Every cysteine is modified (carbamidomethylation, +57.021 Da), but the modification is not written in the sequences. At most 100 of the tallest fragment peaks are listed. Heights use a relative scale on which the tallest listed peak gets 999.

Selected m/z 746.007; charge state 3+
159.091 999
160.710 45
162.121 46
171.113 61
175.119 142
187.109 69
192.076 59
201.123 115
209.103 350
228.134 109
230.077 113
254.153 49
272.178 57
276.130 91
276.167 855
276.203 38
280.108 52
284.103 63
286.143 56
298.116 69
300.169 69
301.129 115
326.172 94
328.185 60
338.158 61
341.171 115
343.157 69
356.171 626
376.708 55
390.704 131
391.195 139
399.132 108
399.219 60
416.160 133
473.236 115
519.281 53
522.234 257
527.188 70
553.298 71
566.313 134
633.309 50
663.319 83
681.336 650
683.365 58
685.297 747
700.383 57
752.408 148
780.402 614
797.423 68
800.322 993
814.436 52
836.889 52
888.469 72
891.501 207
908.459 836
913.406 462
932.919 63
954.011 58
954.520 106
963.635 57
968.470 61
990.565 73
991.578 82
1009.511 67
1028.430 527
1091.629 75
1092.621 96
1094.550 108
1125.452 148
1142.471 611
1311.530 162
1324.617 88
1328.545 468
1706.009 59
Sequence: AHFPLDVQWNDLDYMDTR
Confidence: 99%
Competing matches: none found
Mods: none
Calculated mass: 2235.0055 Da
Precursor neutral mass: 2234.999 Da
Peak assignments: imm(W) (159.091), y1 (175.119), b2 (209.103), internal VQ (228.134), internal ND (230.077), y2 (276.167), internal WN (301.129), internal PLD (326.172), internal LDV (328.185), b3-H2O (338.158), b6++ (341.171), y5++ (343.157), b3 (356.171), b7++ (390.704), y3 (391.195), internal FPLD (473.236), y4 (522.234), internal PLDVQ (553.298), b5 (566.313), b6-H2O (663.319), b6 (681.336), y5 (685.297), a7 (752.408), b7 (780.402), y6 (800.322), b8 (908.459), y7 (913.406), y8 (1028.430), b9 (1094.550), y9-NH3 (1125.452), y9 (1142.471), y10-NH3 (1311.530), y10 (1328.545)

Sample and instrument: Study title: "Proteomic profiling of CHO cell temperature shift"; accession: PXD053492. Organism: Cricetulus griseus. Experimental condition: strain: CHO-K1 (monoclonal antibody producing); material: cells; medium: SFM-II; treatment: 37 °C (no shift). Protein digestion was performed with trypsin. Mass spectrometer: Orbitrap Eclipse. Fragmentation method: HCD.